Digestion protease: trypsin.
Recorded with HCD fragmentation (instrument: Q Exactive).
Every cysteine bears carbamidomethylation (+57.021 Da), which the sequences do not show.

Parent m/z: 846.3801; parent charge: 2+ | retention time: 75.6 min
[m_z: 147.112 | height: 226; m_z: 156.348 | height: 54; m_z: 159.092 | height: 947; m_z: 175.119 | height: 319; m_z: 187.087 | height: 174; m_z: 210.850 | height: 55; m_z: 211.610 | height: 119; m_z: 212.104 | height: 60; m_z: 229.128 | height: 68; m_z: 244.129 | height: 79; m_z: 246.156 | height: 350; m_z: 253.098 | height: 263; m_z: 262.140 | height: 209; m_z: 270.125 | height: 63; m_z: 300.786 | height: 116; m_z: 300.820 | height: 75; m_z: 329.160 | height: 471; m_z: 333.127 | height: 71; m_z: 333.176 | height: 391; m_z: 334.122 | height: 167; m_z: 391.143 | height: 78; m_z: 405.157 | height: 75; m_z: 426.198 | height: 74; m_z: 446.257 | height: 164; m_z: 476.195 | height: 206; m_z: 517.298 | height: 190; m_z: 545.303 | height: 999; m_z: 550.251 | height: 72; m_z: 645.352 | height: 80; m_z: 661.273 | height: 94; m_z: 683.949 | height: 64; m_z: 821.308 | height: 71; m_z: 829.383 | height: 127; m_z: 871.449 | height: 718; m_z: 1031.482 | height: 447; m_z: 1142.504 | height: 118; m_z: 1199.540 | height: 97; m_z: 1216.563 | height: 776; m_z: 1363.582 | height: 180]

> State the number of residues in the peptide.
It contains 15 residues.

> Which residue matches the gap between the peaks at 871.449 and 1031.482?
Between the peaks lies a gap of 160.033, matching cysteine (C) with carbamidomethylation, for which the residue mass is 160.031.

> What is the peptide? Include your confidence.
AAWM[+15.9949]GQCPEQALADK
Match probability: 0.99

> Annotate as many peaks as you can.
y1+ (147.112), imm(W) (159.092), y2-H2O+ (244.129), y2+ (262.140), b3+ (329.160), y3+ (333.176), int(WM[+15.9949]) (334.122), int(WM[+15.9949]G) (391.143), int(AWM[+15.9949]) (405.157), int(PEQA) (426.198), y4+ (446.257), b4+ (476.195), y5+ (517.298), y6+ (645.352), b6+ (661.273), b7+ (821.308), y8+ (871.449), y9+ (1031.482), y10-NH3+ (1142.504), y11-NH3+ (1199.540), y11+ (1216.563), y12+ (1363.582)

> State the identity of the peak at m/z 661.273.
m/z 661.273: b6+, the first 6 residues (AAWMGQ), charge 1+.

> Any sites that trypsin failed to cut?
No missed sites.

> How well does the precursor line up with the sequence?
With a calculated m/z of 846.3794, the error comes to +0.8 ppm.